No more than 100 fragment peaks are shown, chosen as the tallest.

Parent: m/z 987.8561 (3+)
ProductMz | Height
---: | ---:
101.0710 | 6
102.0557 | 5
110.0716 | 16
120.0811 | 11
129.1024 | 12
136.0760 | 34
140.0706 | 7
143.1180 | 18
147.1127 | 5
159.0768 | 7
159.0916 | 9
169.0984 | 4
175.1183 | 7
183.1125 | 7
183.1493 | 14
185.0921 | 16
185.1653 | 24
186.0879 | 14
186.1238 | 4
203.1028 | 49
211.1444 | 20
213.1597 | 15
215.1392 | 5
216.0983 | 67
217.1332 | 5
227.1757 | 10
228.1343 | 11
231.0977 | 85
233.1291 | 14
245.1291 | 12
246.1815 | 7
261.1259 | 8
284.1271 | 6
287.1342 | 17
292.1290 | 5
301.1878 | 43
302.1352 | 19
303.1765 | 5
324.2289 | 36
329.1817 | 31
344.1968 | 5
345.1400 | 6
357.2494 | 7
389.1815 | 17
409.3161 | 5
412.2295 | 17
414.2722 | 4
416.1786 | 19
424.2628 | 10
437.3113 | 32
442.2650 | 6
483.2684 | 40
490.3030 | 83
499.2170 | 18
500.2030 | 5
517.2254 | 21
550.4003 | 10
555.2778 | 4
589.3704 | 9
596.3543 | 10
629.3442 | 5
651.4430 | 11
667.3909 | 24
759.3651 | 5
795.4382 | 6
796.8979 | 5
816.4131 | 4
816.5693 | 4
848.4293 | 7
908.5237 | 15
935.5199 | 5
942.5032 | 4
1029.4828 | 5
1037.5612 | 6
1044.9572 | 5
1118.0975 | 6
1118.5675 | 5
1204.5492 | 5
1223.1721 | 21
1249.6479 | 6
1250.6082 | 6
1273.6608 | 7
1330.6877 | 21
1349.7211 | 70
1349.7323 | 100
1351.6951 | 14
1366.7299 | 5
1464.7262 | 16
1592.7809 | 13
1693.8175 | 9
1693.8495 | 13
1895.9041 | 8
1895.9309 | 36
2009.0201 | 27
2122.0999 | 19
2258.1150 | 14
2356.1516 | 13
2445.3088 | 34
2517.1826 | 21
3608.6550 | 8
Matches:
* TEANTPILLITTTGADPSQELQAIAHQK (99%)
Modified residues: none
Formula: C128H213N35O45
Monoisotopic mass: 2960.5455 Da
Precursor mass error: +0.3 ppm
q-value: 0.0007
Observed mass: 2960.546 Da
Stretches of unproven order: T1-E2, P6-I7, G14-A15, P17-Q19, H26-Q27
Ion assignments: 101.0710 -> imm. Q | 102.0557 -> imm. E | 110.0716 -> imm. H | 129.1024 -> y1-H2O | 147.1127 -> y1 | 203.1028 -> a2 | 231.0977 -> b2 | 284.1271 -> b3-H2O | 287.1342 -> int. ANT | 302.1352 -> b3 | 324.2289 -> int. PIL | 345.1400 -> int. SQE | 412.2295 -> y3 | 416.1786 -> b4 | 437.3113 -> int. PILL | 483.2684 -> y4 | 499.2170 -> b5-H2O | 500.2030 -> b5-NH3 | 517.2254 -> b5 | 555.2778 -> int. PSQEL | 596.3543 -> y5 | 651.4430 -> int. PILLIT | 667.3909 -> y6 | 795.4382 -> y7 | 796.8979 -> y15++ | 908.5237 -> y8 | 935.5199 -> b9-H2O | 1037.5612 -> y9 | 1118.0975 -> y21++ | 1223.1721 -> y23++ | 1349.7211 -> y12 | 1464.7262 -> y13 | 1592.7809 -> y15 | 1693.8495 -> y16 | 1895.9309 -> y18 | 2009.0201 -> y19 | 2122.0999 -> y20 | 2445.3088 -> y23

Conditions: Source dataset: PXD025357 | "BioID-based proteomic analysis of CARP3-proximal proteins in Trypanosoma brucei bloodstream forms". Species sampled: Trypanosoma brucei. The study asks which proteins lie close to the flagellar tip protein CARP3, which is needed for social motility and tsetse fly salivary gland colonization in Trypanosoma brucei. Recorded for this sample: material: cells; time: bloodstream form. The enzyme used for digestion was trypsin. Acquired on Q Exactive. These are deconvoluted peaks, so an ion of higher charge, the precursor included, can appear at its 1+ m/z.